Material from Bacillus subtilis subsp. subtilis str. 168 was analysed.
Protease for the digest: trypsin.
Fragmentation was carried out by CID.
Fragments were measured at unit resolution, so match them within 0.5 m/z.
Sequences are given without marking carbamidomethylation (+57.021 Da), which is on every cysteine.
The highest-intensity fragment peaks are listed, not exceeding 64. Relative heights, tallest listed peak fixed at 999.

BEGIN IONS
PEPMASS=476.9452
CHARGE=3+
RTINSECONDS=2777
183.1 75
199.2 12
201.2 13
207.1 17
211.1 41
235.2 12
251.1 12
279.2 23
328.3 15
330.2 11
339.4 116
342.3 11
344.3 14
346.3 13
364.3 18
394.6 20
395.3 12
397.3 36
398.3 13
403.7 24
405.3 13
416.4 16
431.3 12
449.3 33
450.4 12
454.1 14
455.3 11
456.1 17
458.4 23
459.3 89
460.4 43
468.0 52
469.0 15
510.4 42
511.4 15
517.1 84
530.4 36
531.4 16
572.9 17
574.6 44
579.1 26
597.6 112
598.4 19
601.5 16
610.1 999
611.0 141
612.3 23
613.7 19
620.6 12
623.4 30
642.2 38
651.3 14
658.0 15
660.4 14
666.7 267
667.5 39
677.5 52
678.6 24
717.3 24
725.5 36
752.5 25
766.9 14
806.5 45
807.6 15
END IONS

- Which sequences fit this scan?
  PIADILEFNLRK
Estimated confidence: firm, 99%

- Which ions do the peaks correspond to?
  183.1 [a2] | 211.1 [b2] | 397.3 [b4] | 398.3 [b4 13C] | 403.7 [y6(2+)] | 510.4 [b5] | 511.4 [b5 13C] | 517.1 [y8(2+)] | 530.4 [y4] | 531.4 [y4 13C] | 574.6 [y9(2+)] | 610.1 [y10(2+)] | 623.4 [b6] | 666.7 [y11(2+)] | 677.5 [y5] | 678.6 [y5 13C] | 752.5 [b7] | 806.5 [y6] | 807.6 [y6 13C]

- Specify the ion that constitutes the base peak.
  Identity of m/z 610.1: y10(2+) - the last 10 residues (ADILEFNLRK), charge 2+.

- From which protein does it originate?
  Transcriptional regulatory protein WalR (walR, P37478), residues 13 to 24.